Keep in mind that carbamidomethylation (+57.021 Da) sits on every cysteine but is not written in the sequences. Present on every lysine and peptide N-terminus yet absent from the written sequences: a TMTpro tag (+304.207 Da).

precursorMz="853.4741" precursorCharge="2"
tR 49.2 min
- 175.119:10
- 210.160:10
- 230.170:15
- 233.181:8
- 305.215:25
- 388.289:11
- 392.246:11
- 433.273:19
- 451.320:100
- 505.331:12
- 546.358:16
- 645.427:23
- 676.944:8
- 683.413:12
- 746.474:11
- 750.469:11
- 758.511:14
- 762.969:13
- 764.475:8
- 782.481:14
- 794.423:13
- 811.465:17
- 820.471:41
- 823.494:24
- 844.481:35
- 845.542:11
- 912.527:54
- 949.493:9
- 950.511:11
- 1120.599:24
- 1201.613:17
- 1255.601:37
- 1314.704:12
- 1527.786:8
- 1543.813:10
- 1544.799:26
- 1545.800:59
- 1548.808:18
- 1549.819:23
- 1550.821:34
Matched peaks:
m/z 175.119: y1
m/z 912.527: y9
m/z 1201.613: y12
m/z 1314.704: y13
m/z 392.246: b1
m/z 505.331: b2
m/z 794.423: b5
m/z 950.511: b7
m/z 305.215: tag ion
Best candidate: SLSSDGVLTVNGPR (85%)
Mods: only the fixed ones; Monoisotopic mass: 1704.9331 Da; Explained intensity: 20%; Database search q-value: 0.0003; Protein: Alpha-crystallin B chain (Cryab, P23927); Location: 136-149; Taxon: Mus musculus; Residues whose order the peaks leave open: S3-D5, G6-V7, L8-P13

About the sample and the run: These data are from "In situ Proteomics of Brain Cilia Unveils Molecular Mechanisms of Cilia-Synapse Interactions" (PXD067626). The sample was taken from Mus musculus. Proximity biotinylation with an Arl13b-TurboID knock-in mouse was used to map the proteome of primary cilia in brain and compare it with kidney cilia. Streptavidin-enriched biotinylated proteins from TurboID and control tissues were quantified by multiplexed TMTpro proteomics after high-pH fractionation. Conditions of this sample: extract: streptavidin-enriched biotinylated proteins; fraction: fraction 6. Protein cleavage by trypsin. Note that fragmentation was by HCD.